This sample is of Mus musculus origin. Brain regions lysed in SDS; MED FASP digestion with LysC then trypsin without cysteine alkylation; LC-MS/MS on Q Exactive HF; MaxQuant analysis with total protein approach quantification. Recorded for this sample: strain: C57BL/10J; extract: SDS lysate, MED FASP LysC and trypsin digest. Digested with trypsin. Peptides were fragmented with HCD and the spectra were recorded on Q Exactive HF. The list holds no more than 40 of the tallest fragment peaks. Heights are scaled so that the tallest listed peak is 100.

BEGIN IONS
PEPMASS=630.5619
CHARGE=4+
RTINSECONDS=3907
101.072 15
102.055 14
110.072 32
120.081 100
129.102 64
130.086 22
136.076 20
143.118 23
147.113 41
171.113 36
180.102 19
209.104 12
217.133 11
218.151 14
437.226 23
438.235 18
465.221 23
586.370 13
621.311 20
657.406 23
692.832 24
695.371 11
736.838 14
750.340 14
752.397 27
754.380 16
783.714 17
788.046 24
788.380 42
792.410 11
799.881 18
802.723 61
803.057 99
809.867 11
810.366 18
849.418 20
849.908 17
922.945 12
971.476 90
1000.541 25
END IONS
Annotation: Imm-Q 101.072, Imm-E 102.055, Imm-H 110.072, Imm-F 120.081, y1-H2O 129.102, y1-NH3 130.086, Imm-Y 136.076, a2 143.118, y1 147.113, b2 171.113, y4-NH3++ 180.102, int AH 209.104, y2 218.151, y12++ 692.832, y13++ 750.340, y21+++ 783.714, y14++ 799.881, y22+++ 802.723, y22+++ M+1 803.057, y15++ 849.418, y16++ 922.945, y17++ 971.476
Best match: LGAQAHPFVVDCSQREEIYSAAK (prob. 90%)
Theoretical neutral mass: 2518.2275 Da | Precursor error: -3.6 ppm | Matched intensity: 69% | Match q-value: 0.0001 | Protein match: Estradiol 17-beta-dehydrogenase 11 (Hsd17b11, Q9EQ06) | Position in protein: 83-105 | Species: Mus musculus | Measured neutral mass: 2518.218 Da | Order not shown by the fragments: A3-H6, C12-A21